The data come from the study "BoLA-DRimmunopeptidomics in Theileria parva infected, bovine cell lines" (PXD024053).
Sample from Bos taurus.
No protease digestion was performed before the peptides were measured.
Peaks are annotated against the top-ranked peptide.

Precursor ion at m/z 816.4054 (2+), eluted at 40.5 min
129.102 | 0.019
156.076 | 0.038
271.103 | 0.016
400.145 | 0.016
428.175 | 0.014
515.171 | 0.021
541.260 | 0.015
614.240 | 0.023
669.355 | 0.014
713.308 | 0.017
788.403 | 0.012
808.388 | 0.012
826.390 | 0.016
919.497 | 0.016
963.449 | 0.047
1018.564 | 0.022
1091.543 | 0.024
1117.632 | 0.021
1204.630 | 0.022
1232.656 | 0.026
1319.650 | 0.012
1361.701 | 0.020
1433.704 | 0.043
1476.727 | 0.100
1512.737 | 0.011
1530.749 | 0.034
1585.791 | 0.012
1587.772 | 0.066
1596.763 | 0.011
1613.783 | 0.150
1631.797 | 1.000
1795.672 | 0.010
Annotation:
- 156.076: y(1) +H
- 271.103: y(2) +D
- 400.145: y(3) +E
- 515.171: y(4) +D
- 614.240: y(5) +V
- 713.308: y(6) +V
- 826.390: y(7) +L
- 963.449: y(8) +H
- 1091.543: y(9) +K
- 1204.630: y(10) +L
- 1319.650: y(11) +D
- 1433.704: y(12) +N
- 1530.749: y(13) +P
- 428.175: b(4)
- 541.260: b(5) +L
- 669.355: b(6) +K
- 919.497: b(8) +HL
- 1018.564: b(9) +V
- 1117.632: b(10) +V
- 1232.656: b(11) +D
- 1361.701: b(12) +E
- 1476.727: b(13) +D
- 808.388: y(7)-H2O
- 1512.737: y(13)-H2O
- 788.403: b(7)-H2O
- 1631.797: p
Shortlist: {"TPNDLKHLVVDEDH": "near certain"}
Modified residues: none
Formula: C70H110N20O25
Calculated monoisotopic mass: 1630.7951 Da
Error: +0.7 ppm
Explained intensity: 86%
Cleavages seen: 13 of 13
Residues whose order the peaks leave open: none